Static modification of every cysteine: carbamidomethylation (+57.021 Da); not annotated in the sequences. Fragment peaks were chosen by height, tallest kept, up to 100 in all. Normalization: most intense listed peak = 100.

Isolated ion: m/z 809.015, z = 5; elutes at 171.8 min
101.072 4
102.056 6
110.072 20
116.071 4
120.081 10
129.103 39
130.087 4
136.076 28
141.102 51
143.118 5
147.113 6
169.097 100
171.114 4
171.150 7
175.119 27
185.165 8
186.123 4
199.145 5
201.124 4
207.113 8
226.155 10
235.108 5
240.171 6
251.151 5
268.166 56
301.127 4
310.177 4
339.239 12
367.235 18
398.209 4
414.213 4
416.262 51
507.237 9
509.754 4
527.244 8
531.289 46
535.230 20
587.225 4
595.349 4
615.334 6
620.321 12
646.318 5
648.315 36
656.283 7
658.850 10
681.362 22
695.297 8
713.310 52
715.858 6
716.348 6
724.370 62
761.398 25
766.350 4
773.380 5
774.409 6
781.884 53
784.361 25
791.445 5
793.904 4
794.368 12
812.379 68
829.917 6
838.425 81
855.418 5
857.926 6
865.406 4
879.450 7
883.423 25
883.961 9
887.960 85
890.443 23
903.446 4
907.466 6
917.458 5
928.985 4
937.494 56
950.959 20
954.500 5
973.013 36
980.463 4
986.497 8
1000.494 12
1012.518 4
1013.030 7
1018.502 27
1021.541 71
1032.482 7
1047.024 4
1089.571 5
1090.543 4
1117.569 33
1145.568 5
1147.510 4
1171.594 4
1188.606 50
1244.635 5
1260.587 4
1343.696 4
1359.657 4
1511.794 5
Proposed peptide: AYYHLLEQVAPKGDEEGVPAVVIDMSGLREKDDIQR, 0.99
Calculated monoisotopic mass: 4040.0313 Da
From protein: Plastin-2 (LCP1, P13796)
Location: 298-333
Observed mass: 4040.039 Da
Interpreted peaks:
  101.072 imm. Q
  102.056 imm. E
  110.072 imm. H
  136.076 imm. Y
  141.102 int AP-CO
  143.118 int VA-CO
  169.097 int AP
  171.114 int VA
  171.150 int VV-CO
  175.119 y1
  186.123 int KG
  199.145 int VV
  207.113 a2
  226.155 int PK
  235.108 b2
  251.151 int HL
  268.166 int VAP
  301.127 int YH
  367.235 int VPAV
  414.213 int YHL
  416.262 y3
  507.237 a4
  509.754 b8++
  527.244 int PKGDE
  531.289 y4
  535.230 b4
  595.349 int PAVVID
  615.334 y10++
  620.321 a5
  646.318 y5
  648.315 b5
  658.850 y11++
  681.362 y18+++
  715.858 y12-NH3++
  724.370 y12++
  761.398 b6
  774.409 y6
  781.884 y13++
  829.917 y14-NH3++
  838.425 y14++
  857.926 b15++
  879.450 y15-NH3++
  887.960 y15++
  890.443 b7
  903.446 y7
  928.985 y16-NH3++
  937.494 y16++
  950.959 b17++
  973.013 y17++
  1000.494 b18++
  1013.030 y18-NH3++
  1018.502 b8
  1021.541 y18++
  1089.571 a9
  1117.569 b9
  1188.606 b10

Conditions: In terms of species, the sample is from Homo sapiens. Primary human peripheral blood mononuclear cells were activated inflammatorily, and some were further treated with dexamethasone to study proteome changes caused by inflammation and counter-regulation by the drug. This dataset holds the cytoplasmic protein fractions of stimulated cells from three donors, each measured in several parts with duplicate injections. The sample: material: peripheral blood mononuclear cells; treatment: inflammatory stimulation; extract: cytoplasmic protein fraction; method: Q Exactive, shotgun LC-MS/MS. The enzyme used for digestion was trypsin. Precursors were fragmented using HCD.